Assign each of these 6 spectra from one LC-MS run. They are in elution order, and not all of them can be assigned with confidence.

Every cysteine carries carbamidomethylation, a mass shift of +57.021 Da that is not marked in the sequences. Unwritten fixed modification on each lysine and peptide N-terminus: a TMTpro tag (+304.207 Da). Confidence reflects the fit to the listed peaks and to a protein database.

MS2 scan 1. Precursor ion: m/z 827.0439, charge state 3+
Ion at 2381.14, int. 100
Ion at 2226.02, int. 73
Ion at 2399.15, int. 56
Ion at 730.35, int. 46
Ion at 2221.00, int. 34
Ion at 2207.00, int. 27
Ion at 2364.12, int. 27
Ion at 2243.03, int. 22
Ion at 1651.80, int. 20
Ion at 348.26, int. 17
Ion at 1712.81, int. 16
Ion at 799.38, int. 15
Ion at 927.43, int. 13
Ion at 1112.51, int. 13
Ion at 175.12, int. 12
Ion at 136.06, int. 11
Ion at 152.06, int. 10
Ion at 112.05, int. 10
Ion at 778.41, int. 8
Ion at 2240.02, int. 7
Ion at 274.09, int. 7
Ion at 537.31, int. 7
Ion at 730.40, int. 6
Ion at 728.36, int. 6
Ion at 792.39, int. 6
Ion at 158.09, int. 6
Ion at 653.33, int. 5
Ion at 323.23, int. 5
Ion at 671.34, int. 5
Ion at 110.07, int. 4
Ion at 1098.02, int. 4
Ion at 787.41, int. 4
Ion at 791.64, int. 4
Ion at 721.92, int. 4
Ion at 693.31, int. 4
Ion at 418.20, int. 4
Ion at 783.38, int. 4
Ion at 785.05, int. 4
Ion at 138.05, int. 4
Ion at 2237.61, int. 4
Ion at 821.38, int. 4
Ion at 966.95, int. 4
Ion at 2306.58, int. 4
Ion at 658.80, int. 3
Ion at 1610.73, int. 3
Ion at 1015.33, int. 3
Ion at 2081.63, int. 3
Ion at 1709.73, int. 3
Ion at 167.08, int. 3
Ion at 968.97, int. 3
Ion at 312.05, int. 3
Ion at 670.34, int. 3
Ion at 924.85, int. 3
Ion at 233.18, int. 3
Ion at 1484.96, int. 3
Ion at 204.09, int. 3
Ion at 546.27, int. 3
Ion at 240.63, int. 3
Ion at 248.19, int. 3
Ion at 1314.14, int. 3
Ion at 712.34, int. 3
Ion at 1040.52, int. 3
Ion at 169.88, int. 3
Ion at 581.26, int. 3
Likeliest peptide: YSDEQLNSGRQS(+79.97)PSQNER
How sure: 85%
Next best: none
PTMs: phosphorylation on S12; Formula: C91[13C]7H157N30[15N]2O41P; Matched intensity: 23%; Neutral mass: 2478.110 Da
Explained peaks: [(158.09, "y1-NH3+"), (175.12, "y1+"), (418.20, "y3+"), (546.27, "y4+"), (670.34, "b3+"), (712.34, "y6-H2O+"), (730.35, "y6+"), (783.38, "b11-NH3++"), (799.38, "b4+"), (821.38, "parent-NH3+++"), (927.43, "b5+"), (1040.52, "b6+"), (1651.80, "b12-H3PO4+"), (2207.00, "b17-H3PO4+")]

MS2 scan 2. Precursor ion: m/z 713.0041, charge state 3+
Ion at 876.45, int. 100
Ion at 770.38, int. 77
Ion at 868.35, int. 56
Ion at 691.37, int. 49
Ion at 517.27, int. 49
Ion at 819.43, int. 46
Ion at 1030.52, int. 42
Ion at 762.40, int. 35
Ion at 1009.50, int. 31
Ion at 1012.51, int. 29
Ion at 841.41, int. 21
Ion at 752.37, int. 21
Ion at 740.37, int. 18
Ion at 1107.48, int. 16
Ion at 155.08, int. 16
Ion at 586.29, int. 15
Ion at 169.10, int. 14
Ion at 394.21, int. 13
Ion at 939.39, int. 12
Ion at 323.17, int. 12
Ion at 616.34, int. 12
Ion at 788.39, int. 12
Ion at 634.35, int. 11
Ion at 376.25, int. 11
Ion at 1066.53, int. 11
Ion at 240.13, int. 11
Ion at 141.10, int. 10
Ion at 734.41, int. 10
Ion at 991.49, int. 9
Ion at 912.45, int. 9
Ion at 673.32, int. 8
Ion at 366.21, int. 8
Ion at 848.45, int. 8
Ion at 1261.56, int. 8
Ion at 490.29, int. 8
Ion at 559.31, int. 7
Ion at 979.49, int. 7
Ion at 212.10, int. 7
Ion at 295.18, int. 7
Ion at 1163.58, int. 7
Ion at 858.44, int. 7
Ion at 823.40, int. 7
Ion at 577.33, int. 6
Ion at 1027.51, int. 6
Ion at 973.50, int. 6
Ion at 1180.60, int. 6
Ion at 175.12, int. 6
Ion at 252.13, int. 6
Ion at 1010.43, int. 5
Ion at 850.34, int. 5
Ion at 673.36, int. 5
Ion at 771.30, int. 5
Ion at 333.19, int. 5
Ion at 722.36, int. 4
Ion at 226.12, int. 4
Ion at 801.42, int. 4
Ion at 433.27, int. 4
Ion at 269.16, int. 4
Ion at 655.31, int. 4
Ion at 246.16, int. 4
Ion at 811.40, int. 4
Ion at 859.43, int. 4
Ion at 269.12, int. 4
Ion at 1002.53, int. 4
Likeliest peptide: AGGSGGAGGPGPAAPSS(+79.97)PSSAR
How sure: 98%
Next best: none
PTMs: phosphorylation on S17; Formula: C78[13C]7H139N26[15N]2O34P; Matched intensity: 88%; Neutral mass: 2135.990 Da
Explained peaks: [(141.10, "int(PA-CO)"), (155.08, "int(GP)"), (169.10, "int(PA)"), (175.12, "y1+"), (212.10, "int(GGP)"), (226.12, "int(GPA)"), (240.13, "int(PAA)"), (246.16, "y2+"), (252.13, "int(PGP)"), (269.12, "int(GGPG)"), (323.17, "int(PGPA)"), (333.19, "y3+"), (376.25, "b1+"), (394.21, "int(PGPAA)"), (433.27, "b2+"), (490.29, "b3+"), (517.27, "y5+"), (559.31, "b4-H2O+"), (577.33, "b4+"), (586.29, "y6-H3PO4+"), (616.34, "b5-H2O+"), (634.35, "b5+"), (673.32, "y7-H3PO4+"), (673.36, "b6-H2O+"), (691.37, "b6+"), (734.41, "a7+"), (762.40, "b7+"), (770.38, "y8-H3PO4+"), (771.30, "y7+"), (801.42, "b8-H2O+"), (819.43, "b8+"), (841.41, "y9-H3PO4+"), (848.45, "a9+"), (850.34, "y8-H2O+"), (858.44, "b9-H2O+"), (868.35, "y8+"), (876.45, "b9+"), (912.45, "y10-H3PO4+"), (939.39, "y9+"), (973.50, "b10+"), (1002.53, "a11+"), (1009.50, "y11-H3PO4+"), (1010.43, "y10+"), (1012.51, "b11-H2O+"), (1030.52, "b11+"), (1066.53, "y12-H3PO4+"), (1107.48, "y11+"), (1163.58, "y13-H3PO4+"), (1180.60, "b13-H2O+"), (1261.56, "y13+")]

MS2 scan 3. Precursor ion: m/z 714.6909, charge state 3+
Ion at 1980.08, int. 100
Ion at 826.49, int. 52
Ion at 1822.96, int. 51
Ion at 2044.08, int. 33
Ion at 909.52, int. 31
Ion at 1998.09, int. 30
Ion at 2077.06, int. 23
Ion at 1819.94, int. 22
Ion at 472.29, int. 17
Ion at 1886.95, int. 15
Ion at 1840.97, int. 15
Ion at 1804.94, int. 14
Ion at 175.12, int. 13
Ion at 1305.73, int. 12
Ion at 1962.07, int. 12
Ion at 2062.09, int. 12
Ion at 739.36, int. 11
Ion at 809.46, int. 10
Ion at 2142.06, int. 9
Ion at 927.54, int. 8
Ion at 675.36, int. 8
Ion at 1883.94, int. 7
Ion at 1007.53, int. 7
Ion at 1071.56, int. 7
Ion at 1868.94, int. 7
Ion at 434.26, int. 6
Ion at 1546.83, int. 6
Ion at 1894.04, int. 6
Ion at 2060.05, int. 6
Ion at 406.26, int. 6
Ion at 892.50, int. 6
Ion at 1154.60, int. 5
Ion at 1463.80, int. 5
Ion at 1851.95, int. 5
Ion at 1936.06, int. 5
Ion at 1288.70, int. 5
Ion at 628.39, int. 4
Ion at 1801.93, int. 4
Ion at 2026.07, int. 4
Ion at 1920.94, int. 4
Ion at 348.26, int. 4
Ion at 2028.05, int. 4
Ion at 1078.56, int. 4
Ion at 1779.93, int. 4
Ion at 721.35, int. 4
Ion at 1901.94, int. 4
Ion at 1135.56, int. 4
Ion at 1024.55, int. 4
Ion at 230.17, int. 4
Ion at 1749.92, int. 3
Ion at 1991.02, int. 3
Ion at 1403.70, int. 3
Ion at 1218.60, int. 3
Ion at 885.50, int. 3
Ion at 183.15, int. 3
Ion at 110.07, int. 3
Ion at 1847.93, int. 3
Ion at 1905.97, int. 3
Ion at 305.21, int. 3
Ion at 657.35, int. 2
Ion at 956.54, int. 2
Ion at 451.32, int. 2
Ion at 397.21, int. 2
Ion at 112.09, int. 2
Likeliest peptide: EM(+15.99)GTPLADT(+79.97)PTRPVTR
How sure: 99%
Next best: none
PTMs: oxidation on M2 and phosphorylation on T9; Formula: C81[13C]7H150N23[15N]2O32PS; Matched intensity: 33%; Neutral mass: 2141.051 Da
Explained peaks: [(112.09, "imm R-NH3"), (175.12, "y1+"), (305.21, "tag ion"), (397.21, "int(PLAD)"), (406.26, "a1+"), (434.26, "b1+"), (472.29, "y4+"), (628.39, "y5+"), (675.36, "b4-CH4SO+"), (721.35, "b4-H2O+"), (739.36, "b4+"), (809.46, "y7-NH3+"), (826.49, "y7+"), (885.50, "b6-CH4SO+"), (909.52, "y8-H3PO4+"), (956.54, "b7-CH4SO+"), (1024.55, "y9-H3PO4+"), (1071.56, "b8-CH4SO+"), (1135.56, "b8+"), (1218.60, "b9-H3PO4+"), (1305.73, "y12-H3PO4+"), (1403.70, "y12+"), (1463.80, "y14-H3PO4+"), (2142.06, "parent+")]

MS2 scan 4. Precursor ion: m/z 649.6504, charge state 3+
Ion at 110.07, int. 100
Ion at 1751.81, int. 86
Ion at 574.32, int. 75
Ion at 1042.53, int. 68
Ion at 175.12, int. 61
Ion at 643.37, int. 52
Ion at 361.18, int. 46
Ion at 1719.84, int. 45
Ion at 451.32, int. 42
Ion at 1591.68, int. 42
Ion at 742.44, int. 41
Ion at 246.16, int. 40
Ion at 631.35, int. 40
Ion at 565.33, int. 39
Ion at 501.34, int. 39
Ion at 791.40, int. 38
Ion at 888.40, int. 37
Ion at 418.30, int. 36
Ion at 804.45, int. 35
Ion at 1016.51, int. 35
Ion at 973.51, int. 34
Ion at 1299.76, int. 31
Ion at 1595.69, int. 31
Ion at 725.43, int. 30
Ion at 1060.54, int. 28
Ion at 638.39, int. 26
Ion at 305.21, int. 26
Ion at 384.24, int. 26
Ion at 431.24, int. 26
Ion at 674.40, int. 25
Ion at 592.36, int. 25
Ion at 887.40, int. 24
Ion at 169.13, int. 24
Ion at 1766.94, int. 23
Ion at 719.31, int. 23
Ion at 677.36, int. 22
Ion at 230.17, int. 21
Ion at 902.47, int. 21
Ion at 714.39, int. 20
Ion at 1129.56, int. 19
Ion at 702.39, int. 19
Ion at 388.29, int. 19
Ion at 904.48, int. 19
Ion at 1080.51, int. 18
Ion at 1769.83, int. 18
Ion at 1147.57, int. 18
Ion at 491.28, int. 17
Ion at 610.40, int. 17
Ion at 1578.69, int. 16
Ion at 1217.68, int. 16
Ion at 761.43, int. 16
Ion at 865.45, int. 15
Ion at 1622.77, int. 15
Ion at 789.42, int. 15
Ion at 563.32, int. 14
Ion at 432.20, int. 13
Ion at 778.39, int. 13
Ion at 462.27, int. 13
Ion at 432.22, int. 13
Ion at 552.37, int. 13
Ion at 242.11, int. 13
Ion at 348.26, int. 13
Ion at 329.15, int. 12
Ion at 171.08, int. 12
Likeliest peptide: LM(+15.99)HSSS(+79.97)LNNTSISR
How sure: 85%
Next best: LM(+15.99)HSS(+79.97)SLNNTSISR - 15%
PTMs: oxidation on M2 and phosphorylation on S6; Formula: C70[13C]7H133N22[15N]2O30PS; Matched intensity: 33%; Neutral mass: 1945.929 Da
Explained peaks (first sequence): [(110.07, "imm H"), (175.12, "y1+"), (305.21, "tag ion"), (418.30, "b1+"), (462.27, "y4+"), (501.34, "b2-CH4SO+"), (563.32, "y5+"), (565.33, "b2+"), (638.39, "b3-CH4SO+"), (674.40, "a3+"), (677.36, "y6+"), (702.39, "b3+"), (725.43, "b4-CH4SO+"), (761.43, "a4+"), (789.42, "b4+"), (791.40, "y7+"), (904.48, "y8+"), (973.51, "y9-H3PO4+"), (1060.54, "y10-H3PO4+"), (1147.57, "y11-H3PO4+")]

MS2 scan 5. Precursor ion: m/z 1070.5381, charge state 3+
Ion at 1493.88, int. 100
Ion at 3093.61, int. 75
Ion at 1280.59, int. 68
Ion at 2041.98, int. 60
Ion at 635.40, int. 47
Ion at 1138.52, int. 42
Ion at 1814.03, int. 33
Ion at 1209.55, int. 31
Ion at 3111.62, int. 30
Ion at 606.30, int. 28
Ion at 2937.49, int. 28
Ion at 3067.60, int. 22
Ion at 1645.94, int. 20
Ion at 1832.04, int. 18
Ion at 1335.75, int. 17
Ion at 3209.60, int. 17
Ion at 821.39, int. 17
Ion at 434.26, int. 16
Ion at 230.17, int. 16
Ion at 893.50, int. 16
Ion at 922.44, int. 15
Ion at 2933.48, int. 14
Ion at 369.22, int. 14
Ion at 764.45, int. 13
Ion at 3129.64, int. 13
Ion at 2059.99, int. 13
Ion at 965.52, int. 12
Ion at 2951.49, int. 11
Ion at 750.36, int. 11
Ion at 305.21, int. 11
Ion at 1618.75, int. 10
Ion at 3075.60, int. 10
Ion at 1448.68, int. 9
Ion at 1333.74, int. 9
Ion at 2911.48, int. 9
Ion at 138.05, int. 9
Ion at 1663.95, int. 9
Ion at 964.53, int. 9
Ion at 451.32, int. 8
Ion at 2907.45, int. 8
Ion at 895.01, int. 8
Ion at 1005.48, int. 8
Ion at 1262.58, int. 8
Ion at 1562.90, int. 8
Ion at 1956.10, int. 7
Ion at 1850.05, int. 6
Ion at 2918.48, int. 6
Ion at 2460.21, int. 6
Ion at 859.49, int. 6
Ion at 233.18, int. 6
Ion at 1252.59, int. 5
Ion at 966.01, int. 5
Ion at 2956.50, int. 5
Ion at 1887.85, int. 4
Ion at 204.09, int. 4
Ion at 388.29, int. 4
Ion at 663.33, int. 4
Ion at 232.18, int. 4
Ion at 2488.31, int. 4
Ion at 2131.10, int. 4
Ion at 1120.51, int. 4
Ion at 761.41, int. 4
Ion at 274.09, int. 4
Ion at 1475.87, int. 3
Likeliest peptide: EGDGSATTDAAPATS(+79.97)PKAEEPSK
How sure: 98%
Next best: none
PTMs: phosphorylation on S15; Formula: C114[13C]21H221N28[15N]6O52P; Matched intensity: 52%; Neutral mass: 3208.592 Da
Explained peaks: [(305.21, "tag ion"), (434.26, "b1+"), (451.32, "y1+"), (606.30, "b3+"), (635.40, "y3+"), (663.33, "b4+"), (750.36, "b5+"), (764.45, "y4+"), (821.39, "b6+"), (859.49, "int(PKAEE)"), (893.50, "y5+"), (922.44, "b7+"), (964.53, "y6+"), (1005.48, "b8-H2O+"), (1120.51, "b9-H2O+"), (1138.52, "b9+"), (1209.55, "b10+"), (1252.59, "a11+"), (1262.58, "b11-H2O+"), (1280.59, "b11+"), (1448.68, "b13+"), (1475.87, "y8-H2O+"), (1493.88, "y8+"), (1562.90, "y9-H3PO4+"), (1618.75, "b15-H3PO4+"), (1663.95, "y10-H3PO4+"), (1832.04, "y12-H3PO4+"), (3209.60, "parent+")]

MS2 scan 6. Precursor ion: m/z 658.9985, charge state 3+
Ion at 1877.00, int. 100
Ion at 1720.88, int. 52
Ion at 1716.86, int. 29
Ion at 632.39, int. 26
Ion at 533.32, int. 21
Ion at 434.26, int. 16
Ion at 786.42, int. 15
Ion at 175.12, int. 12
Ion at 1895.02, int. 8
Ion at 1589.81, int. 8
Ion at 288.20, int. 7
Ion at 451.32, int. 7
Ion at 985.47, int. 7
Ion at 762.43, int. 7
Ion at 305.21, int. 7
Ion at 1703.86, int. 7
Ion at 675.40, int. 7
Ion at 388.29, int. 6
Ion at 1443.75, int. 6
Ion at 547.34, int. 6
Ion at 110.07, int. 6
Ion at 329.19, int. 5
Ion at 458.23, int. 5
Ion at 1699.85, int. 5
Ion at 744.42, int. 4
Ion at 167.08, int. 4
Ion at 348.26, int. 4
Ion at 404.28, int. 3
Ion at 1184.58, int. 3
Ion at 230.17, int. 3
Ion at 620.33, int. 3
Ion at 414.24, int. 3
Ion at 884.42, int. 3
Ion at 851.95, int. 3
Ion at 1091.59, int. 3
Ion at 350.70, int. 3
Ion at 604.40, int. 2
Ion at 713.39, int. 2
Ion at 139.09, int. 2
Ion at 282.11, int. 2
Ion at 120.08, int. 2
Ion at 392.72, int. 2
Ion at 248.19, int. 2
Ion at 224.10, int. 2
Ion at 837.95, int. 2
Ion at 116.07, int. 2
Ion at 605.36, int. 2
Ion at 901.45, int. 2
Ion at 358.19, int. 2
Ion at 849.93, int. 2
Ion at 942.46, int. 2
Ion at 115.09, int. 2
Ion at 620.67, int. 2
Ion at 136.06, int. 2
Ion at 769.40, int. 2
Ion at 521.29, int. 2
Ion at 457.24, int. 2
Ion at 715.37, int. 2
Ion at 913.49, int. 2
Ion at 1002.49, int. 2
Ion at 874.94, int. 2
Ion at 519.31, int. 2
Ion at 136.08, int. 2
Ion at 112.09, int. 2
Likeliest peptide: EIQSITDESRGS(+79.97)IR
How sure: 75%
Next best: EIQSITDES(+79.97)RGSIR - 20%
Neutral mass: 1973.974 Da
Explained peaks (first sequence): [(112.09, "imm R-NH3"), (175.12, "y1+"), (288.20, "y2+"), (305.21, "tag ion"), (329.19, "y6-H3PO4++"), (414.24, "y4-H3PO4+"), (434.26, "b1+"), (547.34, "b2+"), (675.40, "b3+"), (744.42, "b4-H2O+"), (762.43, "b4+"), (786.42, "y7-H3PO4+"), (851.95, "b13-H3PO4++"), (901.45, "y8-H3PO4+"), (1002.49, "y9-H3PO4+"), (1091.59, "b7+"), (1443.75, "y13-H3PO4+"), (1589.81, "b12-H3PO4+")]

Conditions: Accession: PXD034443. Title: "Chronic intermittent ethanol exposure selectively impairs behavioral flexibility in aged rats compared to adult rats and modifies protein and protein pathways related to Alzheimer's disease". Source organism: Rattus norvegicus. Sample conditions: material: hippocampus; time: aged (70 weeks old at start); extract: phosphopeptide enrichment; tmt mix: ethanol gavage and water gavage rats; fraction: 4. The proteins were cleaved with trypsin. Acquisition instrument: Q Exactive HF.